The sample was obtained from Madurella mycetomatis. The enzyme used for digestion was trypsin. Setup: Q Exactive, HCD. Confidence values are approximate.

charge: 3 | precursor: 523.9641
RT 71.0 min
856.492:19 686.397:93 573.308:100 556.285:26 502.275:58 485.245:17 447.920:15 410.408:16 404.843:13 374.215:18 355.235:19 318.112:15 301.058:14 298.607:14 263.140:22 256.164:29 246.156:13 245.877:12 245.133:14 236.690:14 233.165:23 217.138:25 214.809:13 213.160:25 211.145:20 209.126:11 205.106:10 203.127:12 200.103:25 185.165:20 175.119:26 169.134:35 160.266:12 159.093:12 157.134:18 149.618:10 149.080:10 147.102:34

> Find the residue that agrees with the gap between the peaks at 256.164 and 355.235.
Observed difference: 99.071. Matching residue: valine (V). Residue mass: 99.068.

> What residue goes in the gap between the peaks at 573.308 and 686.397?
The two peaks differ by 113.089; this matches leucine or isoleucine (L/I), residue mass 113.084.

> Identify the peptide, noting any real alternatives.
AALVLMDAVLAQQAR (99%)

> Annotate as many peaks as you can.
175.119 -> y1, 185.165 -> int LV-28, 200.103 -> int AQ, 213.160 -> int LV, 217.138 -> int LM-28, 245.133 -> int LM, 246.156 -> y2, 256.164 -> b3, 318.112 -> int MDA, 355.235 -> b4, 374.215 -> y3, 485.245 -> y4-17, 502.275 -> y4, 556.285 -> y5-17, 573.308 -> y5, 686.397 -> y6, 856.492 -> y8

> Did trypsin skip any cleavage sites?
No site was missed.

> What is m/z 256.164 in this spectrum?
What appears at m/z 256.164 is b3, namely the first 3 residues (AAL), charge 1+.